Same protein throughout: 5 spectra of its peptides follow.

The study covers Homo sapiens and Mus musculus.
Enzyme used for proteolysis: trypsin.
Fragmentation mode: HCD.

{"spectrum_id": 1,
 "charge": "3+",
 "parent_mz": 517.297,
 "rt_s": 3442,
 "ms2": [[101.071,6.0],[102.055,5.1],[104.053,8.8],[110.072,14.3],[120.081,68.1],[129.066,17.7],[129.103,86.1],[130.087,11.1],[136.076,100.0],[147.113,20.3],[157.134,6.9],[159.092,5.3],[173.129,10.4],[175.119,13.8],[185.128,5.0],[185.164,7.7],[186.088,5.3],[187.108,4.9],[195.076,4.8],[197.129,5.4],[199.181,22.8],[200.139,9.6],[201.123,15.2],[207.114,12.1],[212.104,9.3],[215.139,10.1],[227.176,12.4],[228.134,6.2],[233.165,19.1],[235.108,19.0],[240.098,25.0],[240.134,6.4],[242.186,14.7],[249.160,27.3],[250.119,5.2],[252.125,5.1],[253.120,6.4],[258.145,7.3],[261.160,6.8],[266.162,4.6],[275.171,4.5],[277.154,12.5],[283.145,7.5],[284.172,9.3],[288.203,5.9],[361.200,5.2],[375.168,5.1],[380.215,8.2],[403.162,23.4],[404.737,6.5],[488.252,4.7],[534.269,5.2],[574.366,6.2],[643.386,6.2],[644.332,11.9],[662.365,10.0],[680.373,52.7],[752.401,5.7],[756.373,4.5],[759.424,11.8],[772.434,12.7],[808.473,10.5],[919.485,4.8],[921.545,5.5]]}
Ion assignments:
  147.113 y1
  284.172 y2
  680.373 y6
  808.473 y7
  404.737 y7(2+)
  921.545 y8
  574.366 y10(2+)
  240.098 b2
  403.162 b3
  129.103 y1-H2O
  130.087 y1-NH3
  266.162 y2-H2O
  662.365 y6-H2O
  212.104 a2
  375.168 a3
  534.269 PGEIH internal
  101.071 Imm-Q
  102.055 Imm-E
  110.072 Imm-H
  136.076 Imm-Y
Ranking:
  [-17.0265]-QQYIILKPGEIHK 0.99

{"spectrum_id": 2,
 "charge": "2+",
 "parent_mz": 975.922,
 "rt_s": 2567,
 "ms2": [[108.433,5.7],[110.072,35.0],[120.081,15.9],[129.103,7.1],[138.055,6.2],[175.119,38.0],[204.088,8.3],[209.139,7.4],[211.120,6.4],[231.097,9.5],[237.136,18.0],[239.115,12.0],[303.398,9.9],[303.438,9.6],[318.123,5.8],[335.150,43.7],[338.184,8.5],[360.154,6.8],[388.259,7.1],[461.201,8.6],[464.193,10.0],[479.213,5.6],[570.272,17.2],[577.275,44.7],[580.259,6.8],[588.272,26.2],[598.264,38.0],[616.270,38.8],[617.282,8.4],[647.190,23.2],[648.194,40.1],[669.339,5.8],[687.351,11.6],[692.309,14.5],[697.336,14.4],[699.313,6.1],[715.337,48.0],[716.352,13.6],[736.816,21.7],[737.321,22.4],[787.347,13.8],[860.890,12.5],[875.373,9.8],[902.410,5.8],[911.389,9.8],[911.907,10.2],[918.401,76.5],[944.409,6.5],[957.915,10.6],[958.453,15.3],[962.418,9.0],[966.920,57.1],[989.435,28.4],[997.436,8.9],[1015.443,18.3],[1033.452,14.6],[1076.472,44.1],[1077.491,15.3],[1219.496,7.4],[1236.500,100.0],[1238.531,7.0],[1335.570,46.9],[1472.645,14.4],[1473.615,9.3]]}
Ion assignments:
  175.119 y1
  335.150 y2
  464.193 y3
  577.275 y4
  692.309 y5
  918.401 y7
  989.435 y8
  1076.472 y9
  1236.500 y10
  1335.570 y11
  1472.645 y12
  736.816 y12(2+)
  787.347 y13(2+)
  860.890 y14(2+)
  911.389 y15(2+)
  231.097 b2
  479.213 b4
  616.270 b5
  715.337 b6
  875.373 b7
  962.418 b8
  1033.452 b9
  318.123 y2-NH3
  902.410 y15-H2O(2+)
  360.154 b3-H2O
  461.201 b4-H2O
  598.264 b5-H2O
  697.336 b6-H2O
  944.409 b8-H2O
  1015.443 b9-H2O
  687.351 a6
  966.920 precursor-H2O(2+)
  209.139 HV-CO internal
  211.120 TH-CO internal
  237.136 HV internal
  239.115 TH internal
  338.184 THV internal
  110.072 Imm-H
  120.081 Imm-F
  737.321 y12(2+)+i
Ranking:
  ETFTHVC[+57.0215]SAPEDIEC[+57.0215]R 0.99

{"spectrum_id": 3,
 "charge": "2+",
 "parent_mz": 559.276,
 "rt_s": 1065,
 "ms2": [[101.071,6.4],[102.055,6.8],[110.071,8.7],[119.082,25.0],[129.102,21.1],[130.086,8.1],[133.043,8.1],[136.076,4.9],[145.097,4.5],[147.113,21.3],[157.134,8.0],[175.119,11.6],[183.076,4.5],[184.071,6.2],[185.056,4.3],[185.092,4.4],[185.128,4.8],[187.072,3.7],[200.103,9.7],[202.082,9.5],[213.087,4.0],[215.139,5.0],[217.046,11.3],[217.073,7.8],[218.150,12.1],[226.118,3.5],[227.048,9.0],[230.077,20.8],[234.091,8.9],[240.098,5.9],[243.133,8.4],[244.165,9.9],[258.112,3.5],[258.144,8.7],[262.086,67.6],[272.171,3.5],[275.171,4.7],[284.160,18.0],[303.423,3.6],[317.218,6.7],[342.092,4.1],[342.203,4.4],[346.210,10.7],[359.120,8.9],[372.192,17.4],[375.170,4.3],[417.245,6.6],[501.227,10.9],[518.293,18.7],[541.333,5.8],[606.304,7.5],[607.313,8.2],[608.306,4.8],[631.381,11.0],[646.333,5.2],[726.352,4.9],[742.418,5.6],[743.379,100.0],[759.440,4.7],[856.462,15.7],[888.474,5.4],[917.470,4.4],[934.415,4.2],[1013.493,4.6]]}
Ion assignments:
  175.119 y1
  646.333 y5
  743.379 y6
  372.192 y6(2+)
  856.462 y7
  262.086 b2
  375.170 b3
  726.352 y6-NH3
  234.091 a2
  101.071 Imm-Q
  133.043 Imm-C(cam)
Ranking:
  TC[+57.0215]IPQNQTR 0.95

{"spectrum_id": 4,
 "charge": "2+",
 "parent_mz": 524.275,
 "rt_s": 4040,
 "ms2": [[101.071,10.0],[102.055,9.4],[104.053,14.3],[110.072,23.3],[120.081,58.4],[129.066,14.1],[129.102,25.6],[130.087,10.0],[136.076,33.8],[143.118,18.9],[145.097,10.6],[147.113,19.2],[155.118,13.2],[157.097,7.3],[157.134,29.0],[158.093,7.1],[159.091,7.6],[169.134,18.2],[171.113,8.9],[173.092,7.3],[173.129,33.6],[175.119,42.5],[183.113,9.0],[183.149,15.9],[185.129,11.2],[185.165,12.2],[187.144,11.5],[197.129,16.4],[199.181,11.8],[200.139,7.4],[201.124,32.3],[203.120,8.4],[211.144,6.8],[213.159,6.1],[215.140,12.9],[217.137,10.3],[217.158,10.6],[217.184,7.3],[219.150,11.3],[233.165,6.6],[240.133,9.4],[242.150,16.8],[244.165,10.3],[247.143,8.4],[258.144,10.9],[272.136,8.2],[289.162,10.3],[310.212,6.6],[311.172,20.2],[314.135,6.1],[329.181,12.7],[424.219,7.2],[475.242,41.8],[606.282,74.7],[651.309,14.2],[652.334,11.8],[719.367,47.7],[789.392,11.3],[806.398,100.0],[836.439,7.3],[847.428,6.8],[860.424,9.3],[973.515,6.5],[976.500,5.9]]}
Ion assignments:
  175.119 y1
  289.162 y2
  475.242 y3
  606.282 y4
  719.367 y5
  806.398 y6
  976.500 y8
  129.066 b2
  242.150 b3
  329.181 b4
  158.093 y1-NH3
  272.136 y2-NH3
  311.172 b4-H2O
  101.071 a2
  240.133 GLS-H2O internal
  258.144 GLS internal
  104.053 Imm-M
  159.091 Imm-W
Ranking:
  AGLSLMWNR 0.99

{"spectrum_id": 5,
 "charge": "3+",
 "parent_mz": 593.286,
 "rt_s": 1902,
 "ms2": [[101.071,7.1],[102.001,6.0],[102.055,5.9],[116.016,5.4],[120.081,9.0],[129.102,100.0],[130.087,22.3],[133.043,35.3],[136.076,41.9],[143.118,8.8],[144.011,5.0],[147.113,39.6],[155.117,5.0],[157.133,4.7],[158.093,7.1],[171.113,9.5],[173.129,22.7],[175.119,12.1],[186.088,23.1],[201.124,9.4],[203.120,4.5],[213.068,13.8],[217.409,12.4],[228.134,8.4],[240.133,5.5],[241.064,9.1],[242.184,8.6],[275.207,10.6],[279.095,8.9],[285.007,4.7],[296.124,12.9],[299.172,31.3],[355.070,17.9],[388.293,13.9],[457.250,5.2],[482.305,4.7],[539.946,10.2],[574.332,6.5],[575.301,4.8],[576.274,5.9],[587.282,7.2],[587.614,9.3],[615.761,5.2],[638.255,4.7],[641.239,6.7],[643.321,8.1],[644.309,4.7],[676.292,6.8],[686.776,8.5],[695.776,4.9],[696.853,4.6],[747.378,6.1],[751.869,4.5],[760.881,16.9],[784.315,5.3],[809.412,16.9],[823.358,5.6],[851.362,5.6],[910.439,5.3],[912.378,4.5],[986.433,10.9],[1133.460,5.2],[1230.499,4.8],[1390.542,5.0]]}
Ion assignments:
  147.113 y1
  275.207 y2
  388.293 y3
  747.378 y6
  910.439 y7
  760.881 y12(2+)
  809.412 y13(2+)
  1390.542 b11
  695.776 b11(2+)
  129.102 y1-H2O
  130.087 y1-NH3
  751.869 y12-H2O(2+)
  641.239 b5-NH3
  851.362 b7-NH3
  686.776 b11-H2O(2+)
  133.043 a1
  587.282 precursor-H2O(3+)
  587.614 precursor-NH3(3+)
  102.055 Imm-E
  136.076 Imm-Y
Ranking:
  C[+57.0215]PEDRPIYDEDLKK 0.99

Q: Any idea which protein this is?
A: Mucin-2 (Muc2, Q80Z19, Mus musculus).